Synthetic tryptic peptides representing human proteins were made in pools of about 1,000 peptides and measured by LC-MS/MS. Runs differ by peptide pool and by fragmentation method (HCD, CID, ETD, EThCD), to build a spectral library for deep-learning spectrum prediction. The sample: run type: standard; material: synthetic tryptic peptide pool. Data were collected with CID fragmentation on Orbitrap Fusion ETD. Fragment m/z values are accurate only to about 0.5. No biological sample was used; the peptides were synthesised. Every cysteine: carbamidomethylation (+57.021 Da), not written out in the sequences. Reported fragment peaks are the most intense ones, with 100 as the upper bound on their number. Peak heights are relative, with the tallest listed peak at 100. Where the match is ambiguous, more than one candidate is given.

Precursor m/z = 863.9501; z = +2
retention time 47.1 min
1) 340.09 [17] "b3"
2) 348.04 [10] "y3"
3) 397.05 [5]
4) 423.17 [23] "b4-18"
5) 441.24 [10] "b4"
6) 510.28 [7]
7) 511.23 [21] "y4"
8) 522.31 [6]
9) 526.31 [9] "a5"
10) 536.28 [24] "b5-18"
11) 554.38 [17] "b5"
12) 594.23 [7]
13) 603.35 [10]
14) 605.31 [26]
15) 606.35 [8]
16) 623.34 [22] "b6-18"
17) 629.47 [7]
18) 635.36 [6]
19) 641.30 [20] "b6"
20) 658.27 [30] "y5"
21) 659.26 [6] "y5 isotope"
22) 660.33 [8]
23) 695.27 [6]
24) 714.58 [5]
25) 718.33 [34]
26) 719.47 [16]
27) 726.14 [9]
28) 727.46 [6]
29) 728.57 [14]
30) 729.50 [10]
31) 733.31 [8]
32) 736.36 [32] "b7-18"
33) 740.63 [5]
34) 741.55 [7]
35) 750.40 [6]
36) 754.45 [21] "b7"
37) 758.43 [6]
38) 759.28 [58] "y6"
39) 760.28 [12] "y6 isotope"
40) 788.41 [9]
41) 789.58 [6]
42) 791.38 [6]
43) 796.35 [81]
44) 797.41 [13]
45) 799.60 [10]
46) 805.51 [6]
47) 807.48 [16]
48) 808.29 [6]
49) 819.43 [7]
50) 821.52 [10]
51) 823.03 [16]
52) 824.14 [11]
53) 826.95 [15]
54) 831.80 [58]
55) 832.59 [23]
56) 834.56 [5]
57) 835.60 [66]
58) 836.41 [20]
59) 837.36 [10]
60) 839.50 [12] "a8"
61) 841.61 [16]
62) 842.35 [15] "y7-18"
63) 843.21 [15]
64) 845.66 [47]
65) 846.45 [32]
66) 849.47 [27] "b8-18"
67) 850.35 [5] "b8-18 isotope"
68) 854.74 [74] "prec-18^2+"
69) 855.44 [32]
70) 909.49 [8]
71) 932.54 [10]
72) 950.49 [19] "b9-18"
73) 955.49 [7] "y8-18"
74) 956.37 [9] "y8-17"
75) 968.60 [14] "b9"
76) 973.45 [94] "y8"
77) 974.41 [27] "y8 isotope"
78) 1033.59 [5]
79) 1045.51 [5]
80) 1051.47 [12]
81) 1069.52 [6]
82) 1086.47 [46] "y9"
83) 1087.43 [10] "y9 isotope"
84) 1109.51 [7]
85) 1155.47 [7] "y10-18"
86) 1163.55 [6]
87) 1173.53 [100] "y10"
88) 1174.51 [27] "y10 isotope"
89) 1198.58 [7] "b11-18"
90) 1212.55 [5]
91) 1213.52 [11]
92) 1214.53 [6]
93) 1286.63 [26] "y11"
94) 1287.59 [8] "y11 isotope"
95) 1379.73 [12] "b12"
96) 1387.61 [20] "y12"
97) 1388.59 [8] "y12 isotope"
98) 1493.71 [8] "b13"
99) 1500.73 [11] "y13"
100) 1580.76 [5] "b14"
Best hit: PELTLSLLTTM[Oxidation]YNSK (99%)
Mods: oxidation on M11
Molecular formula: C76H127N17O26S
Precursor error: -0.1 ppm
Share of listed intensity explained: 53%
Backbone bonds with an ion: 12 of 14
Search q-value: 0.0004
Measured neutral mass: 1725.886 Da